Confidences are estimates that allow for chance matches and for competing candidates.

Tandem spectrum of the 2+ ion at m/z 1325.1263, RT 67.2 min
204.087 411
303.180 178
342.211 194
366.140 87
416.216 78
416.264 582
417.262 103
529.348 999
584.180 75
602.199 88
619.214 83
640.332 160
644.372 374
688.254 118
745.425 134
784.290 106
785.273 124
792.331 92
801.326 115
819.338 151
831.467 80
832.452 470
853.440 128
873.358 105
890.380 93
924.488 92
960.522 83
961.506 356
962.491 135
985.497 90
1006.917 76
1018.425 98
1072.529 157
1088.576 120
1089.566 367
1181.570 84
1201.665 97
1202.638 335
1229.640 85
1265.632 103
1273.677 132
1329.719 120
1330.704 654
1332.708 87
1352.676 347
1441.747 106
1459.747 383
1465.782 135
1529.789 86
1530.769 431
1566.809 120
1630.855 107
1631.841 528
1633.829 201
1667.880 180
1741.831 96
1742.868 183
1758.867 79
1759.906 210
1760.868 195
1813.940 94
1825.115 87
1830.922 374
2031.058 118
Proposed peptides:
1) NANDGM[Oxidation]SLAQTAEGALQESTN[Deamidated]ILQR [near certain, 99%]
Modifications: oxidation on M6 and deamidation on N21
Theoretical neutral mass: 2648.2348 Da
Precursor mass error: +1.2 ppm
Cleavages seen: 17 of 24
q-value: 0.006
Source protein: Flagellin (fliC, Q884Y7)
Assignments: 529.348 -> y4 | 1330.704 -> y12 | 416.264 -> y3 | 1631.841 -> y15 | 832.452 -> y7 | 1530.769 -> y14 | 1459.747 -> y13 | 644.372 -> y5 | 1830.922 -> y17 | 1089.566 -> y9 | 961.506 -> y8 | 1202.638 -> y10 | 1759.906 -> y16 | 1742.868 -> y16-17 | 303.180 -> y2 | 1072.529 -> y9-17 | 819.338 -> b8 | 745.425 -> y6 | 1273.677 -> y11 | 2031.058 -> y19 | 801.326 -> b8-18 | 1441.747 -> y13-18 | 873.358 -> b9-17 | 1018.425 -> b10 | 1813.940 -> y17-17 | 890.380 -> b9 | 602.199 -> b6-17 | 619.214 -> b6

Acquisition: Conditions of this sample: organism: Arabidopsis thaliana; strain: Columbia; material: submerged culture medium; genotype: wild type; medium: B5 liquid medium with 1% sucrose; extract: Lys-C/trypsin digest. The protein sample was treated with trypsin for digestion. Fragmentation: HCD; instrument: Q Exactive.